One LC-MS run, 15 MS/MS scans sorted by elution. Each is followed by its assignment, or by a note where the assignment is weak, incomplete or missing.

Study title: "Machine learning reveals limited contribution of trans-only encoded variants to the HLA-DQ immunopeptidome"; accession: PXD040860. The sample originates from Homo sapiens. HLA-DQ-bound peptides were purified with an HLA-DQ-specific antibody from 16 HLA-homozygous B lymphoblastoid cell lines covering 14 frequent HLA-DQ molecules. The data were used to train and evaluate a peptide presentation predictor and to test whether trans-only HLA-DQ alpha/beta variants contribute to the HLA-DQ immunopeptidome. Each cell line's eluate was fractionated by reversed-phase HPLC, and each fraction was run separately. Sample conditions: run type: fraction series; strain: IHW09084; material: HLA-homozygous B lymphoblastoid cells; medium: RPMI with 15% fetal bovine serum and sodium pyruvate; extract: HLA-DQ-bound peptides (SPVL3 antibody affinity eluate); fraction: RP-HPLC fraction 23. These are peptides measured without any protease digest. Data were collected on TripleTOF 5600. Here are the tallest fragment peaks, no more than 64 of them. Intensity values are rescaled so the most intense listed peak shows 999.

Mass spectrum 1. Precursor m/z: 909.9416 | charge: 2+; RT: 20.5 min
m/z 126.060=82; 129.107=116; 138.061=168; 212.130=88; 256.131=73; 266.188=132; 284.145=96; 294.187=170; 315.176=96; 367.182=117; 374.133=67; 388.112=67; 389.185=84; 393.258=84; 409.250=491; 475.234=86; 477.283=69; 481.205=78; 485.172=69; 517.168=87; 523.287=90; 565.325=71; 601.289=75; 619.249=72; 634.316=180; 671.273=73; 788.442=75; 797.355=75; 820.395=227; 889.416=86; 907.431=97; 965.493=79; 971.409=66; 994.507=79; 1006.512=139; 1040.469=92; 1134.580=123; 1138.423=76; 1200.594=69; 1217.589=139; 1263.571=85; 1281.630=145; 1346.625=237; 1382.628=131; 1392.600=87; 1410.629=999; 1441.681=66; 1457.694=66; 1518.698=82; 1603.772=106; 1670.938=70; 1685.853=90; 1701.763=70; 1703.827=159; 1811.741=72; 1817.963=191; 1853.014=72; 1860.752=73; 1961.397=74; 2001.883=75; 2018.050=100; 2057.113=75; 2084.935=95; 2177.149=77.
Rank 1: GPITHQWSVQM[+15.9949]EPPVP (probable)
Backbone bonds with an ion: 7 of 15
Observed mass: 1817.869 Da
Ions assigned: 409.25 y4; 820.40 b7; 907.43 b8; 1006.51 b9; 1134.58 b10; 1281.63 b11; 1410.63 b12; 1703.83 b15; 889.42 b8-H2O; 1263.57 b11-H2O

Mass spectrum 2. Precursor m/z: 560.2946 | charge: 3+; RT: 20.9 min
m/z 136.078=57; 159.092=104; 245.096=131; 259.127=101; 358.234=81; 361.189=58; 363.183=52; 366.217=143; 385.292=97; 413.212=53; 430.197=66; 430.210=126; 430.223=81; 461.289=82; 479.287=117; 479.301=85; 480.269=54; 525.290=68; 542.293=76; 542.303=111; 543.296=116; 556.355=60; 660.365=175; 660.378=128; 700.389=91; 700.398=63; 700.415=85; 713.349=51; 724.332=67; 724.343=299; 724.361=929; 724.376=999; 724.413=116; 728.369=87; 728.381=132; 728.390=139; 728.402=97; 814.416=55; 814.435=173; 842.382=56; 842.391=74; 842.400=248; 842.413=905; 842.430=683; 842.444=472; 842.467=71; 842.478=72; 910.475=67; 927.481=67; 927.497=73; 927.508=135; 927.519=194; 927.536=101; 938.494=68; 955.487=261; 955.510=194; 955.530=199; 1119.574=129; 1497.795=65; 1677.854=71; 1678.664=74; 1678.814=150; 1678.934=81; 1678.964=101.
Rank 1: SVQDKGLGGLQPAQSPP (probable)
Backbone bonds with an ion: 5 of 16
Observed mass: 1677.862 Da
Ions assigned: 724.36 y7; 430.20 b4; 728.39 b7; 842.43 b9; 955.53 b10; 542.29 b11++; 413.21 b9-NH3++; 938.49 b10-NH3; 700.40 a7; 814.44 a9; 927.52 a10

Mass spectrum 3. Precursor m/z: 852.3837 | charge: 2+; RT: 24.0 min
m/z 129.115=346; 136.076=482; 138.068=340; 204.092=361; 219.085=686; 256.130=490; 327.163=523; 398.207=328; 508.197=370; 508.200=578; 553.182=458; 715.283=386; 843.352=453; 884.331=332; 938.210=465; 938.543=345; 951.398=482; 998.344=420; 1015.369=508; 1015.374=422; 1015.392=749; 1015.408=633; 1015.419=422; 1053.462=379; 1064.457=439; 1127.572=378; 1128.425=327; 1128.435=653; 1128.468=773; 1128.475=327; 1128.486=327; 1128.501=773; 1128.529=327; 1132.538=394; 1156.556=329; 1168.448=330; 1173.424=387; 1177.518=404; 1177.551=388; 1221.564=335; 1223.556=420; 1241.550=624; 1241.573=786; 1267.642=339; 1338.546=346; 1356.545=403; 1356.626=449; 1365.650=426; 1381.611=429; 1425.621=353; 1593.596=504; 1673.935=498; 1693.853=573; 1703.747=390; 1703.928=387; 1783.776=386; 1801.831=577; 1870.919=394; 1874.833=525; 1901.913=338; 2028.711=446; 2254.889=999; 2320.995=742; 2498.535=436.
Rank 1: AM[+15.9949]MIHDQGDLIDSIE (favoured); alternatively AMM[+15.9949]IHDQGDLIDSIE (outside chance)
The fragments leave the site open.
Observed mass: 1702.753 Da
Ions assigned (first sequence): 715.28 b6; 843.35 b7; 1015.39 b9; 508.20 b9++; 1128.49 b10; 1241.57 b11; 951.40 b9-CH4SO; 1223.56 b11-H2O; 1425.62 b13-H2O

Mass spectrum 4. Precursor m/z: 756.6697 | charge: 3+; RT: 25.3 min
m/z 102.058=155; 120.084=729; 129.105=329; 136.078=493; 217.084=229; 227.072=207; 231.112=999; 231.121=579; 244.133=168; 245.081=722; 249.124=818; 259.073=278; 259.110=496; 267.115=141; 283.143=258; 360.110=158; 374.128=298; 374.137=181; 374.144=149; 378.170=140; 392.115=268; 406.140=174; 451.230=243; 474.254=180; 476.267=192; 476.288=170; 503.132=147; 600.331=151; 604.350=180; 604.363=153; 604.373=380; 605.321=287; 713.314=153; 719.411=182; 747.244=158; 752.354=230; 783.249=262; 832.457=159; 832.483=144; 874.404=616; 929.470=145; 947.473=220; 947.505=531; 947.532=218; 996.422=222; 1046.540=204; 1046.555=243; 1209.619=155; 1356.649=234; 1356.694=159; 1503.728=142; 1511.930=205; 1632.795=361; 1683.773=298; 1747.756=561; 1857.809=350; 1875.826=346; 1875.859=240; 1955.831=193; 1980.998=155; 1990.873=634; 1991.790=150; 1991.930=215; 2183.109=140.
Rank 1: EFDEDEM[+15.9949]FYVDLDKKETV (secure)
Backbone bonds with an ion: 11 of 17
Observed mass: 2266.987 Da
Ions assigned: 476.27 y4; 604.36 y5; 832.48 y7; 947.51 y8; 474.25 y8++; 1046.56 y9; 1209.62 y10; 605.32 y10++; 1356.69 y11; 1503.73 y12; 1632.80 y13; 874.40 y14++; 996.42 y16++; 259.11 b2-H2O; 374.14 b3-H2O; 747.24 b6-H2O; 249.12 a2; 136.08 immonium Y

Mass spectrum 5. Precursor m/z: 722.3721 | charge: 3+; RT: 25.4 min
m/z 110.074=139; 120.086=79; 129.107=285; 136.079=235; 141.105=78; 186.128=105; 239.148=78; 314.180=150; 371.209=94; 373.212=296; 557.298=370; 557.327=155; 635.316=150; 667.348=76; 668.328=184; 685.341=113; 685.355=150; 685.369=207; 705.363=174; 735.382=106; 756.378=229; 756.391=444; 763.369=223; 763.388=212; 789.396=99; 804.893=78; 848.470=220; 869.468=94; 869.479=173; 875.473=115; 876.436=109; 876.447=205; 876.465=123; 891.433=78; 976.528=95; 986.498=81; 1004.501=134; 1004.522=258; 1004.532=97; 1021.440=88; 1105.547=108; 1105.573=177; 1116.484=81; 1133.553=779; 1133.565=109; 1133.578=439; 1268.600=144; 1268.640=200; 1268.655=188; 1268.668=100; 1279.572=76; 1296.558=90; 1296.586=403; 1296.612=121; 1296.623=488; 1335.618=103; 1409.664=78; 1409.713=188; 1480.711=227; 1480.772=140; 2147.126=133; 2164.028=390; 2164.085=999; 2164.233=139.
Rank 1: [+42.0106]-ADLHRQLQEYLAQGKAGGPA (probable)
Backbone bonds with an ion: 9 of 19
Observed mass: 2164.094 Da
Ions assigned: 557.30 y7; 685.37 y8; 756.39 y9; 869.48 y10; 635.32 b5; 763.39 b6; 876.47 b7; 1004.53 b8; 1133.57 b9; 1296.62 b10; 1409.71 b11; 705.36 b11++; 1480.77 b12; 668.33 y8-NH3; 986.50 b8-H2O; 735.38 a6; 848.47 a7; 976.53 a8; 1105.57 a9; 1268.64 a10; 314.18 internal QGK; 110.07 immonium H

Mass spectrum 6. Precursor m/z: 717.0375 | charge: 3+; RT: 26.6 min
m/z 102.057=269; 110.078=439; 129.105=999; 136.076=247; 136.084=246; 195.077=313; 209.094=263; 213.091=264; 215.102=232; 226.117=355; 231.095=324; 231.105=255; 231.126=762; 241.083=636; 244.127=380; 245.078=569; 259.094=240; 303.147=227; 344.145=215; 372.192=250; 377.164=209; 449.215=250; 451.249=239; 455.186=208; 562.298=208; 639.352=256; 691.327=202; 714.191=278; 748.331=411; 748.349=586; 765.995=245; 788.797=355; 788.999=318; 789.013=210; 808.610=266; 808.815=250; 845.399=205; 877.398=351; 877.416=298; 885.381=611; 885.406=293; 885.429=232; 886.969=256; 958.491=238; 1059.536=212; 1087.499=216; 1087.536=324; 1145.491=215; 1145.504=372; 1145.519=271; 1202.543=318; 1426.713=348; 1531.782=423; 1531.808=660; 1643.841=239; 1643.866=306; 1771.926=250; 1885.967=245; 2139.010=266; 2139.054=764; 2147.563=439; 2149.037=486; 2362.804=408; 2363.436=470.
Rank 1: NYVEFTRILKHGAKDKDD (probable)
Backbone bonds with an ion: 5 of 17
Observed mass: 2148.091 Da
Ions assigned: 377.16 y3; 691.33 y6; 748.35 y7; 885.41 y8; 1643.87 y14; 886.97 b15++; 136.08 immonium Y

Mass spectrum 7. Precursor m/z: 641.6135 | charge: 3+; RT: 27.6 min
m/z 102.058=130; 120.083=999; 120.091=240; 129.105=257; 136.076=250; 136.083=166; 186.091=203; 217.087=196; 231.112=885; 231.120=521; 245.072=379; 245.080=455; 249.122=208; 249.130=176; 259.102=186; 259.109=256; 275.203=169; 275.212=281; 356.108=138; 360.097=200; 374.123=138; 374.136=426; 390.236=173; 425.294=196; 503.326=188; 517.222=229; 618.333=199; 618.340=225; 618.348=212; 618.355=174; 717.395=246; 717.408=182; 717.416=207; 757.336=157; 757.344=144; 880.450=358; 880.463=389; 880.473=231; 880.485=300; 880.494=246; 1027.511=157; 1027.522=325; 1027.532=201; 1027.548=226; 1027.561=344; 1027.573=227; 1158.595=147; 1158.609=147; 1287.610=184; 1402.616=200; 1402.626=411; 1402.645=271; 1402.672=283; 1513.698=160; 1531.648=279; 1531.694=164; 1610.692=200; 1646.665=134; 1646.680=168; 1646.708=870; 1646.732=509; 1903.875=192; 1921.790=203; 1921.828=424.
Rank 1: EFDEDEMFYVDLDKK (secure)
Backbone bonds with an ion: 12 of 14
Observed mass: 1921.819 Da
Ions assigned: 275.21 y2; 390.24 y3; 503.33 y4; 618.35 y5; 717.42 y6; 880.47 y7; 1027.55 y8; 1158.60 y9; 1287.61 y10; 1402.65 y11; 1531.69 y12; 1646.73 y13; 1513.70 y12-H2O; 757.34 y12-H2O++; 259.11 b2-H2O; 374.14 b3-H2O; 249.12 a2; 356.11 internal EDE-H2O; 374.12 internal EDE; 120.08 immonium F; 136.08 immonium Y

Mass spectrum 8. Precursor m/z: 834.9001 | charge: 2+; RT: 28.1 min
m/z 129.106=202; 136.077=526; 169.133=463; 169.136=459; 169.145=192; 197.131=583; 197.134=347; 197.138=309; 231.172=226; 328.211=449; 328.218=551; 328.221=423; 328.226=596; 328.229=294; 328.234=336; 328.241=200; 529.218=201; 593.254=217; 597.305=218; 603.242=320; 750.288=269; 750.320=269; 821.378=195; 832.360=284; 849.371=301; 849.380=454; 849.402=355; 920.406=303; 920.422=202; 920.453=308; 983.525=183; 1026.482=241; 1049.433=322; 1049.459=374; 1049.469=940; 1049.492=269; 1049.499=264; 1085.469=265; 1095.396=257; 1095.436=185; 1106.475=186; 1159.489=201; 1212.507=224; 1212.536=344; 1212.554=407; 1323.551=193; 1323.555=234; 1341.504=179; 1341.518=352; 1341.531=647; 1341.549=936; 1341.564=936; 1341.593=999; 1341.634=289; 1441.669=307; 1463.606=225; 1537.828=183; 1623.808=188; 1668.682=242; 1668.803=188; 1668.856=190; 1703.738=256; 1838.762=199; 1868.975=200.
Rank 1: KQCDQFVAEYEPVL (secure)
Backbone bonds with an ion: 7 of 13
Observed mass: 1667.786 Da
Ions assigned: 231.17 y2; 328.22 y3; 750.32 b6; 849.40 b7; 920.42 b8; 1049.47 b9; 1212.54 b10; 1341.56 b11; 832.36 b7-NH3; 1323.56 b11-H2O; 136.08 immonium Y

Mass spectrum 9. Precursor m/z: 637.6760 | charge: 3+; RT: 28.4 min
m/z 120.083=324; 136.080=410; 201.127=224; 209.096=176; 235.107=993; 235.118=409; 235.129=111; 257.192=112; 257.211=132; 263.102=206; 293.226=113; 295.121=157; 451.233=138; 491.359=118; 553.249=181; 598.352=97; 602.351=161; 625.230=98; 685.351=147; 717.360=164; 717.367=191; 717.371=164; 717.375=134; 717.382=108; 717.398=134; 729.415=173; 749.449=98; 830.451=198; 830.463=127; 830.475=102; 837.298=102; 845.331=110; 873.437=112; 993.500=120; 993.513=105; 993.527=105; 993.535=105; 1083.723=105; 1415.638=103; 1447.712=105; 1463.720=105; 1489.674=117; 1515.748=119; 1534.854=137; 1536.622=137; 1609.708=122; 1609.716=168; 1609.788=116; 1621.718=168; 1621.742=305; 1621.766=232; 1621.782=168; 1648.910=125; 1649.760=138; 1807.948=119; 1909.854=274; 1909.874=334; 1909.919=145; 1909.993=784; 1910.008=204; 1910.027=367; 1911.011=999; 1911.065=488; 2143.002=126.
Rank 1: DFNKKLTAYLDLNLDK (probable)
Backbone bonds with an ion: 6 of 15
Observed mass: 1910.006 Da
Ions assigned: 602.35 y5; 717.38 y6; 830.46 y7; 993.53 y8; 1534.85 y13; 1648.91 y14; 263.10 b2; 830.45 b7-NH3; 235.11 a2; 1911.01 parent; 120.08 immonium F

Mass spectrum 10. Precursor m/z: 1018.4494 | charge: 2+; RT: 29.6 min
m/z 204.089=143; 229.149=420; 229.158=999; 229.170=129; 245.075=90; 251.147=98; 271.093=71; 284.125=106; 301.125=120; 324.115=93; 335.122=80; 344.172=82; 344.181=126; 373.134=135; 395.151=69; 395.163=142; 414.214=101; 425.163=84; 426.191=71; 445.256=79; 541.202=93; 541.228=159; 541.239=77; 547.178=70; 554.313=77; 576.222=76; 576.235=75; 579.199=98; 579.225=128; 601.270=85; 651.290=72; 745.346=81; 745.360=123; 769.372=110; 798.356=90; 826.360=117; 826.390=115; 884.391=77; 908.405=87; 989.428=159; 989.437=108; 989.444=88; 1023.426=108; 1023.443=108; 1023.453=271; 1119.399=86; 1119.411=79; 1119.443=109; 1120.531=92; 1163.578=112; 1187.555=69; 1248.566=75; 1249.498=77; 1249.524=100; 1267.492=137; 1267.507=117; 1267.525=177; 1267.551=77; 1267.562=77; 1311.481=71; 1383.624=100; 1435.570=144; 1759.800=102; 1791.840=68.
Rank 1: EDPAYLHYYDPAGAEDPL (probable)
Backbone bonds with an ion: 8 of 17
Observed mass: 2034.884 Da
Ions assigned: 229.16 y2; 344.18 y3; 769.37 y8; 884.39 y9; 1791.84 y16; 245.08 b2; 576.24 b5; 826.36 b7; 989.44 b8; 1267.53 b10; 324.12 b3-H2O; 395.15 b4-H2O; 1249.52 b10-H2O; 284.13 internal DPA; 373.13 internal GAED; 414.21 internal YLH; 541.23 internal PAGAED

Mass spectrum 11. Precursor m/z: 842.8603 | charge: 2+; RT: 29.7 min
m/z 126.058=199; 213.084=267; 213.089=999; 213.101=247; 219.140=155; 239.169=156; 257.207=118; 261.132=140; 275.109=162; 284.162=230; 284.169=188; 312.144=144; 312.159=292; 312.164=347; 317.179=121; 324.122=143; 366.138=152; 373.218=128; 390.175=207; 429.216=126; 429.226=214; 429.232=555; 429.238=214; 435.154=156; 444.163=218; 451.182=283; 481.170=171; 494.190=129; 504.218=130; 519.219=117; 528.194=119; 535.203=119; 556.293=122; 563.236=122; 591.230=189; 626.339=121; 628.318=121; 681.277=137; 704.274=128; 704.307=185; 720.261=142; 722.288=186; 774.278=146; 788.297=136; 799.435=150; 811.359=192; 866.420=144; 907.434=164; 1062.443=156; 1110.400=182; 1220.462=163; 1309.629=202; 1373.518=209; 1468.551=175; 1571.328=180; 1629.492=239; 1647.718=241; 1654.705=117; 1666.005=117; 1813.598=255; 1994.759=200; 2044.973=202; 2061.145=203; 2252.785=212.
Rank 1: M[+15.9949]IENSMFEEEPDVV (probable)
Backbone bonds with an ion: 5 of 13
Observed mass: 1683.706 Da
Ions assigned: 429.23 y4; 390.18 b3; 504.22 b4; 722.29 b6; 1468.55 b12; 704.27 b6-H2O; 1110.40 b9-NH3

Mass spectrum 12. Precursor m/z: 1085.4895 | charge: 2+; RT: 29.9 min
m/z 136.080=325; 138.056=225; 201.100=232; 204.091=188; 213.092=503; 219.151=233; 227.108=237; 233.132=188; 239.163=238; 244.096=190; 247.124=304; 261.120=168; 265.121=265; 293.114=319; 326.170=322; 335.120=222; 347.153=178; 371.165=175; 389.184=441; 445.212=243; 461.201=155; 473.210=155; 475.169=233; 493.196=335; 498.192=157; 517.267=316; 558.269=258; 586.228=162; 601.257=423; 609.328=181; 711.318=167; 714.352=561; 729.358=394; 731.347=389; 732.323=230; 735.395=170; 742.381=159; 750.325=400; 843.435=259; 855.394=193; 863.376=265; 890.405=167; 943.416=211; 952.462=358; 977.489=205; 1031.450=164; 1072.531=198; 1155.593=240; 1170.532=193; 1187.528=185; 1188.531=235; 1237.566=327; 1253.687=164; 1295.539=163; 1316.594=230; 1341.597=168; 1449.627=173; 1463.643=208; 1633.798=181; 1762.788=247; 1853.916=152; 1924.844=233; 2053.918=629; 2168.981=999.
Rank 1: LPDPYQKQCDQFVAEYEP (probable)
Backbone bonds with an ion: 7 of 17
Observed mass: 2168.964 Da
Ions assigned: 326.17 b3; 714.35 b6; 1188.53 b10; 1316.59 b11; 1463.64 b12; 732.32 b12++; 1633.80 b14; 1762.79 b15; 1170.53 b10-H2O

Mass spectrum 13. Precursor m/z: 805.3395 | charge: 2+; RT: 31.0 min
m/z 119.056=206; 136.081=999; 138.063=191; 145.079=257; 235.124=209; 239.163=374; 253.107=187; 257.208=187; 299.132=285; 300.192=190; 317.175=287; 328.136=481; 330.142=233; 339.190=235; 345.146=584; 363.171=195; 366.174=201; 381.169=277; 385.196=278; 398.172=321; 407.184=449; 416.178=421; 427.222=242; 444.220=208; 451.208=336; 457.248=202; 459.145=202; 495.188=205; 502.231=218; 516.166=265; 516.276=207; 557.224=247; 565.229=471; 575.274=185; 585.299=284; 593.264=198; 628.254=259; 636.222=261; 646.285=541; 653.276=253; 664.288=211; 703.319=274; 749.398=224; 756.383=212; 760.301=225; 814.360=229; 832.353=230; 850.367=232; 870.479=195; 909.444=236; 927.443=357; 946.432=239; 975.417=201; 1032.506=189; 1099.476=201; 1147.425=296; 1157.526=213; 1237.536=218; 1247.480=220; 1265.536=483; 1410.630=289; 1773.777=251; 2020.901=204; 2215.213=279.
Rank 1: TFDQTAWGDSGVYY (probable)
Backbone bonds with an ion: 5 of 13
Observed mass: 1608.664 Da
Ions assigned: 345.15 y2; 444.22 y3; 760.30 y7; 593.26 b5; 664.29 b6; 850.37 b7; 1265.54 b12; 646.29 b6-H2O; 832.35 b7-H2O; 1237.54 a12

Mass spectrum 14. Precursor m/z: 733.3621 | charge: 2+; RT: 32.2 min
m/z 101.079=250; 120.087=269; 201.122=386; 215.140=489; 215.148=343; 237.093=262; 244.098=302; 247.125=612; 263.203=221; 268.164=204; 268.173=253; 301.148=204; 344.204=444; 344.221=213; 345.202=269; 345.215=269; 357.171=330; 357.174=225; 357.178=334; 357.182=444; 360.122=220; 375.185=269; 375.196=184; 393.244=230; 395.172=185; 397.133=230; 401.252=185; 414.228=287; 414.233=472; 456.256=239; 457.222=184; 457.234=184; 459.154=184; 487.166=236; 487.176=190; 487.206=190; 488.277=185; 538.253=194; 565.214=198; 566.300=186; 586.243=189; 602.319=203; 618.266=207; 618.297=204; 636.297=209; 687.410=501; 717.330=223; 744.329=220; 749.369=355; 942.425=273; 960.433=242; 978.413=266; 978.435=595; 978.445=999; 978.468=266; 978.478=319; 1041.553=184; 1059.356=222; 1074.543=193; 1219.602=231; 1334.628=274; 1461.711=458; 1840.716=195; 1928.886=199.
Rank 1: ITAQSTFNDLQDL (secure)
Backbone bonds with an ion: 8 of 12
Observed mass: 1464.710 Da
Ions assigned: 247.13 y2; 375.19 y3; 488.28 y4; 717.33 y6; 215.14 b2; 414.23 b4; 602.32 b6; 749.37 b7; 978.45 b9; 1219.60 b11; 1334.63 b12; 357.18 y3-H2O; 268.16 b3-H2O; 960.43 b9-H2O; 301.15 internal TAQ; 357.17 internal DLQ

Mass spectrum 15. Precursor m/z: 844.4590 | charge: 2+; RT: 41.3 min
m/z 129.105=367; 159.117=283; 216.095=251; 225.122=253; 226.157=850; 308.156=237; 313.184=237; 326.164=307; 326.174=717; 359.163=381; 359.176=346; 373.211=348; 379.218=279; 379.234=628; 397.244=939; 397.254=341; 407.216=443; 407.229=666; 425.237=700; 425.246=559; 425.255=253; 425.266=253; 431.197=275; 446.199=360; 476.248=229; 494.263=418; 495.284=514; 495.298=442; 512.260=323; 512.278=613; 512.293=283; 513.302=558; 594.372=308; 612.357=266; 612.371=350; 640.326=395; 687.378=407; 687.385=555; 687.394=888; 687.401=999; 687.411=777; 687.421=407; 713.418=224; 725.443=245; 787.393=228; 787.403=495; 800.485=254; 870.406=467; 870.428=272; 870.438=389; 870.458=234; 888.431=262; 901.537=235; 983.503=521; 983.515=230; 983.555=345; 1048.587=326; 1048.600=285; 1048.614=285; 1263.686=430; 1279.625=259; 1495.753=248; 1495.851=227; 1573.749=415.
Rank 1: VDKPAEFTIDARAAGK-[-0.9840] (favoured)
Observed mass: 1686.903 Da
Ions assigned: 687.39 y7; 800.49 y8; 901.54 y9; 1048.59 y10; 640.33 b6; 787.40 b7; 888.43 b8; 129.11 y1-NH3; 326.17 b3-NH3; 494.26 b5-NH3; 870.44 b8-H2O; 983.52 b9-H2O